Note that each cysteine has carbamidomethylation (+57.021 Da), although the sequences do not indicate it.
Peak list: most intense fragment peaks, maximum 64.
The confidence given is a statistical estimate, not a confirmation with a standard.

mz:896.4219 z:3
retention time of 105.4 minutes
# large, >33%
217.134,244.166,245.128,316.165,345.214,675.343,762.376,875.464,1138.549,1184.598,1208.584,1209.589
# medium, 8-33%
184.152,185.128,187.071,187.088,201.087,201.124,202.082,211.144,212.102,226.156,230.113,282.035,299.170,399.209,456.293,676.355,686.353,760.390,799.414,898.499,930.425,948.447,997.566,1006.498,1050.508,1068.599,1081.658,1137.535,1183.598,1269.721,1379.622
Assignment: ETDLRDAFTQGNVAM(ox)M(ox)LSGSWTPK
Confidence: 90%
PTMs: oxidation on M15 and oxidation on M16 | Monoisotopic mass: 2686.2367 Da | Matched intensity: 30% | Backbone bonds with an ion: 6 of 23 | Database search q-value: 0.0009 | Residues whose order the peaks leave open: E1-F8, T9-M16, G19-W21, P23-K24
Ion assignments:
y2-H2O+	226.156
y2+	244.166
y3+	345.214
y6+	675.343
y7+	762.376
y8+	875.464
b8-H2O+	930.425
b8+	948.447
Further peaks fit a co-eluting peptide: EAALEGVRDELPHSIAVVIDDIAPR [z=3] - b2+ 201.087, y4+ 456.293, y8+ 898.499, y9+ 997.566, b11+ 1183.598

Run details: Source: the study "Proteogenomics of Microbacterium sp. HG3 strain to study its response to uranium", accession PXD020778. Species: Microbacterium sp. The proteins had been digested by trypsin. The measurements were made on Q Exactive HF.